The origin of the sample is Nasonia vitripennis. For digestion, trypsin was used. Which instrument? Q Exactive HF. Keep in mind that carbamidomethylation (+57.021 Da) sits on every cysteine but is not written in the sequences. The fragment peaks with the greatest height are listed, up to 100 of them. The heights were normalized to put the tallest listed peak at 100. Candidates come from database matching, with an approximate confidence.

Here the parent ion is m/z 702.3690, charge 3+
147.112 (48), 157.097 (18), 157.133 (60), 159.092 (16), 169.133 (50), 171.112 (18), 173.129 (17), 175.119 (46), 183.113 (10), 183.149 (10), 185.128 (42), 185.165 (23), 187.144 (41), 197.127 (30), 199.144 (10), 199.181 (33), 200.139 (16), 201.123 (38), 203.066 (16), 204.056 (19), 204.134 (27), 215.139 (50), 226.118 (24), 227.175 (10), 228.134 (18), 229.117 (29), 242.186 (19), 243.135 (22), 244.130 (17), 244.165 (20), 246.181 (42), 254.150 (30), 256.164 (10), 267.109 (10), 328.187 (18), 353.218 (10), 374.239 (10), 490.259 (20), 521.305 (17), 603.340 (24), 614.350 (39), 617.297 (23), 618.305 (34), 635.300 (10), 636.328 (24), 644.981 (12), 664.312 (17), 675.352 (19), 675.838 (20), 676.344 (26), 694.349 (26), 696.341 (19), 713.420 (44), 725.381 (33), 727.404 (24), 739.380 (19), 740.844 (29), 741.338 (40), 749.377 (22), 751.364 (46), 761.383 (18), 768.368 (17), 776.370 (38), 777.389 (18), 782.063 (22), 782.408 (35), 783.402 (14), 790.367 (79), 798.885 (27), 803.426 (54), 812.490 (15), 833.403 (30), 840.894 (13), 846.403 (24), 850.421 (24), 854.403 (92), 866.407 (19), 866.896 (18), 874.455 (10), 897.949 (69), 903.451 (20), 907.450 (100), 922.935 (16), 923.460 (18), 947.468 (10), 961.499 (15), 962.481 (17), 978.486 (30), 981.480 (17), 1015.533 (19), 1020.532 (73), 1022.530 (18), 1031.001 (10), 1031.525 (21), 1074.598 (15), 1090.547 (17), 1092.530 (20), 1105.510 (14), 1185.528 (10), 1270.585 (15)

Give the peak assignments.
147.112  y1 +K
204.134  y2 +G
374.239  y4 +GL
521.305  y5 +F
636.328  y6 +D
751.364  y7 +D
850.421  y8 +V
907.450  y9 +G
978.486  y10 +A
1092.530  y11 +N
614.350  b6
713.420  b7 +V
812.490  b8 +V
833.403  y8-NH3
1015.533  y20-H2O^2

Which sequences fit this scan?
1) GTKDLVVVSNNAGVDDFGLGK (prob. 0.99)